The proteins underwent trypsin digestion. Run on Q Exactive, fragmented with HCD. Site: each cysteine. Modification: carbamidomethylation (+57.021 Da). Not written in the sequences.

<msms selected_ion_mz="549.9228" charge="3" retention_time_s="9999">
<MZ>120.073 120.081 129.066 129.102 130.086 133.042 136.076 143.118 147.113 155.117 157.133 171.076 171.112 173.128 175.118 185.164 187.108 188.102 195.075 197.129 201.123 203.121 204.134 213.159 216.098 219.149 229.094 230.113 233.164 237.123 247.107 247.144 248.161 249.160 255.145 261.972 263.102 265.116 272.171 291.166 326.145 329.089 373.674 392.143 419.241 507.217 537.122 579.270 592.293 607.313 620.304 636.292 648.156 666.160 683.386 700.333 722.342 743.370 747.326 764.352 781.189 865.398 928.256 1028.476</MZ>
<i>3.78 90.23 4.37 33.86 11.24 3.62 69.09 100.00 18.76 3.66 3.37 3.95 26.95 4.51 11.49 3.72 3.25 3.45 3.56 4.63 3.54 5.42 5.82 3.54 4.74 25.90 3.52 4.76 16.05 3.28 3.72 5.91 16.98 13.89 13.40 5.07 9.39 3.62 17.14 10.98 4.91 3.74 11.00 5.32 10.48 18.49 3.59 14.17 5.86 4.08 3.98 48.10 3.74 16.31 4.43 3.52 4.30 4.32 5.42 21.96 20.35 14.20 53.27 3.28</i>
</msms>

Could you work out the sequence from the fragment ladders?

Precursor (3+) at m/z 549.9228: neutral mass 1646.747 Da.

y series (read from the C-terminus; start 19.018, water plus a proton):
y1 175.118: +156.100 = R
y2 272.171: +97.053 = P
y3 419.241: +147.070 = F
y4 579.270: +160.029 = C(+57.02)
y5 636.292: +57.022 = G
y6 764.352: +128.060 = Q
y7 865.398: +101.046 = T
Subtract the last y ion from the whole peptide (MH+): 782.36 = a gap, left open

b-ion series, N-terminus onward, starting at 1.007 (a proton):
b2 216.098: +215.091 = a mass that would fit N + T, or Q + S
b4 507.217: +291.119 = a mass that would fit Q + Y
b5 620.304: +113.087 = L/I

Joining the ladders at b 620.304 and y 865.398: 163.06 = Y

Putting the steps together: <215.091><291.119>LYTQGCFPR. This is not a full sequence. Read L as L or I.

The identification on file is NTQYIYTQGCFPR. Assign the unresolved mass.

Gap 215.091 -> NT (215.091)
Gap 291.119 -> QY (291.122)
Whole peptide: calculated 1646.751 Da, measured 1646.747.

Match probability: 0.99
Peak assignments: 120.081 is immonium F, 136.076 is immonium Y, 636.292 is y5, 764.352 is y6, 507.217 is b4, 272.171 is y2, 865.398 is y7, 579.270 is y4, 255.145 is y2-NH3, 175.118 is y1, 419.241 is y3, 747.326 is y6-NH3, 326.145 is b3-H2O, 230.113 is internal TQ, 216.098 is b2, 620.304 is b5, 247.107 is internal YT-H2O, 133.042 is immonium C(cam), 265.116 is internal YT, 188.102 is a2, 237.123 is internal YT-CO